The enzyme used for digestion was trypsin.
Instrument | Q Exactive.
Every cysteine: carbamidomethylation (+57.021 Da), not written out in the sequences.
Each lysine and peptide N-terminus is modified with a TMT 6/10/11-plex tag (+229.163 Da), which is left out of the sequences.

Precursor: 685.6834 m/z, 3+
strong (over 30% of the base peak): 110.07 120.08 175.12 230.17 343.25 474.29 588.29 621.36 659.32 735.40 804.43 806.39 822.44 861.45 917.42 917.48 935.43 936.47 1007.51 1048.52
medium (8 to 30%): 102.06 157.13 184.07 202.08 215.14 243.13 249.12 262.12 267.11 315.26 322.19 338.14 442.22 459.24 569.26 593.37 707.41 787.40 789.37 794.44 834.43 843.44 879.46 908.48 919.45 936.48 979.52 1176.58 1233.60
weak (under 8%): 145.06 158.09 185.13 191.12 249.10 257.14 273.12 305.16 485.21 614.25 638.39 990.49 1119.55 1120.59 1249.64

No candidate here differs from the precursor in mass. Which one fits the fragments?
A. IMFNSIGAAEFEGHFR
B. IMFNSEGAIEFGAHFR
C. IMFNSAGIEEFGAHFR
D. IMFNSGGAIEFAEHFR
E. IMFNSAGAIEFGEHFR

Candidate D: IMFNSGGAIEFAEHFR.

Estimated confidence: secure
Peak identities:
y(7)	935.43
y(6)	806.39
Imm-F	120.08
b(8)	1007.51
b(2)	474.29
y(5)	659.32
b(5)-H2O	804.43
b(4)	735.40
b(3)	621.36
Imm-H	110.07
y(1)	175.12
b(1)	343.25
b(6)-H2O	861.45
y(8)	1048.52
y(4)	588.29
b(5)	822.44
tag ion	230.17
y(7)-H2O	917.42
a(8)	979.52
y(2)	322.19
b(6)	879.46
b(7)	936.48
int(NS)	202.08
int(IE)	243.13
y(3)-NH3	442.22
int(AI-CO)	157.13
a(1)	315.26
int(IE-CO)	215.14
Imm-E	102.06
int(NS-H2O)	184.07
a(3)	593.37
int(EH)	267.11
y(3)	459.24
int(FN)	262.12
b(7)-NH3	919.45
y(10)	1176.58
y(6)-NH3	789.37
y(11)	1233.60
a(5)	794.44
a(4)	707.41
int(AEH)	338.14
a(7)	908.48
b(8)-NH3	990.49
y(2)-NH3	305.16
int(FAEH)	485.21
int(SGGA)	273.12
int(SG)	145.06
b(9)	1120.59
int(AI)	185.13
int(EH-H2O)	249.10
y(9)	1119.55
y(1)-NH3	158.09
b(10)	1249.64